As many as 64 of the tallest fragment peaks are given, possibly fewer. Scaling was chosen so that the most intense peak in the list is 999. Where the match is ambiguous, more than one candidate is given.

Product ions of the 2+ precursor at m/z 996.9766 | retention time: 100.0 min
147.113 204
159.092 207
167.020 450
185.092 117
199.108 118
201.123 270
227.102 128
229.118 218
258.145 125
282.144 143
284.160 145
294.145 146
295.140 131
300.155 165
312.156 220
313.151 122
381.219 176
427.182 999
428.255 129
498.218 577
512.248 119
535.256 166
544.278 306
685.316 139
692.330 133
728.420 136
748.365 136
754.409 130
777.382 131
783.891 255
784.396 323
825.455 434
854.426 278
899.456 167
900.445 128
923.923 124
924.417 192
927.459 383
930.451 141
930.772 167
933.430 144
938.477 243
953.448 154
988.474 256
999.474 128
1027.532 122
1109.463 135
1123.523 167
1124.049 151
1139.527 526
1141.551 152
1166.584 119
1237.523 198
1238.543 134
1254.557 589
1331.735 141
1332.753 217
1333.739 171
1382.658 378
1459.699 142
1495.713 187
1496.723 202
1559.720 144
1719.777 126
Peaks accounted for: y1 (147.113) | y4 (535.256) | y7 (953.448) | y8 (1139.527) | y9 (1254.557) | y10 (1382.658) | y11 2+ (748.365) | y12 2+ (783.891) | b3 (312.156) | b4 (427.182) | b5 (498.218) | b8 (854.426) | b15 2+ (923.923) | y2-NH3 (258.145) | y9-NH3 (1237.523) | b3-H2O (294.145) | b9-NH3 2+ (512.248) | a3 (284.160) | prec-NH3 2+ (988.474) | internal SI (201.123) | internal ID (229.118) | internal IDA (300.155) | immonium W (159.092) | y12 2+ isotope (784.396) | b15 2+ isotope (924.417)
Top candidate: [-17.0265]-QSIDALKDWFRDEMQK
Estimated confidence: 99%
Chemical formula: C88H133N23O28S | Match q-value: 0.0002

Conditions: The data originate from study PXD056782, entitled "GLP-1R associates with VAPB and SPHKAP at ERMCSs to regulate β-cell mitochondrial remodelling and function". Derived from Rattus norvegicus. Peptides were generated by digestion with trypsin. Tandem mass spectra were obtained on Q Exactive by means of HCD fragmentation.